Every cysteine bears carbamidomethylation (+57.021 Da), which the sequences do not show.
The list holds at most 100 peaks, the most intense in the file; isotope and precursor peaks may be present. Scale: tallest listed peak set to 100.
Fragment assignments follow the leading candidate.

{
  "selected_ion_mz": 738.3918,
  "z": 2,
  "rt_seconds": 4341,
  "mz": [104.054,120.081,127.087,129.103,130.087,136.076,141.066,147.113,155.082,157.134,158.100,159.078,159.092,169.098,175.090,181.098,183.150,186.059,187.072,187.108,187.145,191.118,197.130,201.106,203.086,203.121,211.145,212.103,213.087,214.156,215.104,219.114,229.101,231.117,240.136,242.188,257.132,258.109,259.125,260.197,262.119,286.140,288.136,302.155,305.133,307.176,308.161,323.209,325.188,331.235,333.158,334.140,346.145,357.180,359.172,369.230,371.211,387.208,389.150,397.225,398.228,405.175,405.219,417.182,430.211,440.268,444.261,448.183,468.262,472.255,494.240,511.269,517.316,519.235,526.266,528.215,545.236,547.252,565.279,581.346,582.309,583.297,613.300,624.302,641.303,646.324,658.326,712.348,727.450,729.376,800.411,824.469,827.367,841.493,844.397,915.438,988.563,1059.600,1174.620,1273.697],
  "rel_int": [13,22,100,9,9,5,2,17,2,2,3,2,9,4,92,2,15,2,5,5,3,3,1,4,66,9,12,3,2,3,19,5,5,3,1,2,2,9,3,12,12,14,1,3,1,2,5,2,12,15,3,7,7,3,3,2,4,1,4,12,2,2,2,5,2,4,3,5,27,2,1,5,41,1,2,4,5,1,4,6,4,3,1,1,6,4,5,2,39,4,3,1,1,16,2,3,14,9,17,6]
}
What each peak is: 147.113 y1 +K, 260.197 y2 +L, 331.235 y3 +A, 517.316 y4 +W, 727.450 y6 +PI, 841.493 y7 +N, 988.563 y8 +F, 1059.600 y9 +A, 1174.620 y10 +D, 1273.697 y11 +V, 203.086 b2 +AM, 302.155 b3 +V, 417.182 b4 +D, 129.103 y1-H2O, 130.087 y1-NH3, 242.188 y2-H2O, 824.469 y7-NH3, 175.090 a2, 159.078 int(DA-CO), 183.150 int(PI-CO), 187.072 int(DA), 187.108 int(VD-CO), 191.118 int(AF-CO), 203.121 int(MV-CO), 211.145 int(PI), 212.103 int(NP), 215.104 int(VD), 219.114 int(AF), 231.117 int(MV), 262.119 int(FN), 286.140 int(VDA), 325.188 int(NPI), 333.158 int(AFN), 334.140 int(DAF), 346.145 int(MVD), 359.172 int(FNP), 371.211 int(IWA), 397.225 int(PIW), 430.211 int(AFNP), 448.183 int(DAFN), 468.262 int(PIWA), 472.255 int(FNPI), 511.269 int(NPIW), 581.346 int(PIWAL), 104.054 Imm-M, 120.081 Imm-F, 159.092 Imm-W, 398.228 int(PIW) M+1
Possible identities:
1. AMVDAFNPIWALK	0.99
Modified residues: none; Molecular formula: C70H106N16O17S; Mass error: +3.2 ppm; Matched intensity: 72%; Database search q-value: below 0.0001; Residues whose order the peaks leave open: A1-M2, P8-I9

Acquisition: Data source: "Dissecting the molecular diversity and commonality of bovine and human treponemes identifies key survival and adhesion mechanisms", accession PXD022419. Sample details: material: cell pellet. Digestion enzyme: trypsin. The mass spectrometer was Q Exactive.